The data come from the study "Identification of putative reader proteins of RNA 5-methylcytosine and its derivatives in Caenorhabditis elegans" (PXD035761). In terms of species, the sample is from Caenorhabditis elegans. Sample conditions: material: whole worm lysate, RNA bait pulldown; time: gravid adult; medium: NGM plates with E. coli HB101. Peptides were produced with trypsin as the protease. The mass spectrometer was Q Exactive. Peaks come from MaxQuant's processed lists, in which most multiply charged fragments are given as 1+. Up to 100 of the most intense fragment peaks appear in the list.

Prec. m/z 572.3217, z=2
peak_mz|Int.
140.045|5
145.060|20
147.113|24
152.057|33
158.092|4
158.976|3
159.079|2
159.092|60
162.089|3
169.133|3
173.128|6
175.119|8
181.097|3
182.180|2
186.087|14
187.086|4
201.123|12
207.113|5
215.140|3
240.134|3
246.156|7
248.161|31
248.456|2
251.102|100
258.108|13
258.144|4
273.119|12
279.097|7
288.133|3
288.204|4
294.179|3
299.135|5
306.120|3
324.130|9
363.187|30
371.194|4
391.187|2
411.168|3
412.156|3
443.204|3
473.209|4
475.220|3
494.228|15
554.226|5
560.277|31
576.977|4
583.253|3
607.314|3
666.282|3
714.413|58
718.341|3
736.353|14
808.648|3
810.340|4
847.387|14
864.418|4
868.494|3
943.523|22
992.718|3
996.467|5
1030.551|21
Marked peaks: 175.119 y1 +R, 288.204 y2 +I, 714.413 y6, 943.523 y9 +GAT, 1030.551 y10 +S, 201.123 b2 +IS, 258.144 b3 +G, 158.092 y1-NH3, 868.494 y8-H2O, 240.134 b3-H2O, 173.128 a2
Candidate sequences:
- ISGATPISEIR, probability 99%
Modifications: none
Elemental formula: C49H86N14O17
Calculated monoisotopic mass: 1142.6295 Da
Share of listed intensity explained: 21%
Bonds covered: 6 of 10
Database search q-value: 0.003
Protein match: Early ELOngation arrest (eelo-1, Q9BKQ7)
Position in protein: 111-121
Protein's organism: Caenorhabditis elegans
Precursor neutral mass: 1142.629 Da
Order not shown by the fragments: A4-T5, P6-E9